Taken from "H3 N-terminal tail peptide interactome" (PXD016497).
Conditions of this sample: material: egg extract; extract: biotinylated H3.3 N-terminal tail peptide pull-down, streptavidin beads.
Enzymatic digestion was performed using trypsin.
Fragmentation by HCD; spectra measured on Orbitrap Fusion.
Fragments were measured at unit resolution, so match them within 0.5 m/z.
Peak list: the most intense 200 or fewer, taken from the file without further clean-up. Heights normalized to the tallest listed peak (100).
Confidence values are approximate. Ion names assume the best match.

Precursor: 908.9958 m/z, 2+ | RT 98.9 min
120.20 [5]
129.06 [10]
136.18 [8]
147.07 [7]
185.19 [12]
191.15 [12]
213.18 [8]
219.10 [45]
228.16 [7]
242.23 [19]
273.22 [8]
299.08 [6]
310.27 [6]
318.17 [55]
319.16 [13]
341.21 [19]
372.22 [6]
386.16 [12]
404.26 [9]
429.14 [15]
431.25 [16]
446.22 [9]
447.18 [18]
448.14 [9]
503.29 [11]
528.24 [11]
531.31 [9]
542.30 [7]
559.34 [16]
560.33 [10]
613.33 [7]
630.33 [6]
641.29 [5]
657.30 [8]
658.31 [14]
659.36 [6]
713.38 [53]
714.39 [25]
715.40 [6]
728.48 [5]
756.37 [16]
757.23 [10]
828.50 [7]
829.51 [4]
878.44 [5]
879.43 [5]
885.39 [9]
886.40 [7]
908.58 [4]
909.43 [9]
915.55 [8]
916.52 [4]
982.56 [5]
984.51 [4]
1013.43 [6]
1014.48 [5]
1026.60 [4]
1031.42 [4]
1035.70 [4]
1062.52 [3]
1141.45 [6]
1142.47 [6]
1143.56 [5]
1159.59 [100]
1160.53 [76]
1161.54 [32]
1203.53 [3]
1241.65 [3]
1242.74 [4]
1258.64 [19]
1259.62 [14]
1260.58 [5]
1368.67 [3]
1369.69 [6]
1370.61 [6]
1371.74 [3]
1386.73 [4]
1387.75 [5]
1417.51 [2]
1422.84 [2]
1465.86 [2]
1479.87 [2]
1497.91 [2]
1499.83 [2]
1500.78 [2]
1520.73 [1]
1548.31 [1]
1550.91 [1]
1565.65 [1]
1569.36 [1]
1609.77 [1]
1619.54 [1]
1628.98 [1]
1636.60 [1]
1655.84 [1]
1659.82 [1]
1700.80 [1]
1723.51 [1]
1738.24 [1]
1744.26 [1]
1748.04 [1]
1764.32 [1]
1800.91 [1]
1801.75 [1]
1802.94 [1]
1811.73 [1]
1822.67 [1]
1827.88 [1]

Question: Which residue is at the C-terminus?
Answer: Lysine (K).

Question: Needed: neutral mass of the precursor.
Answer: Take the m/z, subtract 1.00728, multiply what remains by 2, and you get 1815.977 Da.

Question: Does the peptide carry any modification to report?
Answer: Modifications to report: none.

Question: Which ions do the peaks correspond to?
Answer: 1159.59 y10; 1160.53 y10 M+1; 318.17 b3; 713.38 y6; 219.10 b2; 714.39 y6 M+1; 1258.64 y11; 431.25 b4; 559.34 b5; 1259.62 y11 M+1; 658.31 b6; 386.16 y3-H2O; 191.15 a2; 503.29 y4; 129.06 y1-H2O; 404.26 y3; 885.39 b8-NH3; 531.31 a5; 915.55 y8; 828.50 y7; 542.30 b5-NH3; 147.07 y1; 659.36 b6 M+1; 1370.61 y12-NH3 M+1; 1369.69 y12-NH3; 641.29 b6-NH3; 120.20 imm F; 916.52 y8 M+1; 829.51 y7 M+1; 1386.73 y12; 1062.52 y9; 1368.67 y12-H2O; 1241.65 y11-NH3

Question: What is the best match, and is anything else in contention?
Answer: AFVLQVPFSDPLVEQK
Certainty: 0.99

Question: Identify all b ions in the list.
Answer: b2, b3, b4, b5 and b6.